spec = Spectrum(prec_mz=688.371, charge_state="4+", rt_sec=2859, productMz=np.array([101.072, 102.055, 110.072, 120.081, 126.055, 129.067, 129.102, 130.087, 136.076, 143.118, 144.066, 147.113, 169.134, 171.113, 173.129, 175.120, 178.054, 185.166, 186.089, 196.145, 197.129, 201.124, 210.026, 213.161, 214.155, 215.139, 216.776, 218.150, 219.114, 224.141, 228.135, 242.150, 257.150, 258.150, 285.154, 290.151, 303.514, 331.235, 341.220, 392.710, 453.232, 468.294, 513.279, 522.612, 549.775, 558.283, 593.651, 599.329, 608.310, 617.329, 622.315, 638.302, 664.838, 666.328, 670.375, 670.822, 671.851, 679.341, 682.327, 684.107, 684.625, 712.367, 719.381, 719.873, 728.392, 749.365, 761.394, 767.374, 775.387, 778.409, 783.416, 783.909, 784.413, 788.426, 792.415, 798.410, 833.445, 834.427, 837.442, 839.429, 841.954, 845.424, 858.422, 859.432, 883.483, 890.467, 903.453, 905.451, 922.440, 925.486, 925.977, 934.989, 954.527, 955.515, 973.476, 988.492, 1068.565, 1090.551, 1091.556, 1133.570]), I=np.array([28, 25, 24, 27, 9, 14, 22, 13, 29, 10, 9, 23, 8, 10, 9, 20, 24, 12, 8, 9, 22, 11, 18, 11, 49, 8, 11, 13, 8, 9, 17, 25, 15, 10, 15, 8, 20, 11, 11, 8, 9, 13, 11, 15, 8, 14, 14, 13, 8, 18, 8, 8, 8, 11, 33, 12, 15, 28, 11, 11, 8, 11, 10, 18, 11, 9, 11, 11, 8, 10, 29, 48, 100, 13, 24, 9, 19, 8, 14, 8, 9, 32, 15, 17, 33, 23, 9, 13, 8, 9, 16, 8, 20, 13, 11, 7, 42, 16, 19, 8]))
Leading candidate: no peptide assigned

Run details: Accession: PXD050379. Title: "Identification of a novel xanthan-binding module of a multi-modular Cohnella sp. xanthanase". The sample was sourced from Cohnella sp. The sample: strain: 56 VKM B-36720; genome: JAZDQE000000000; material: culture supernatant (secretome); extract: in-gel tryptic digest. For digestion, trypsin was used. MS2 spectra: HCD, acquired on Q Exactive HF.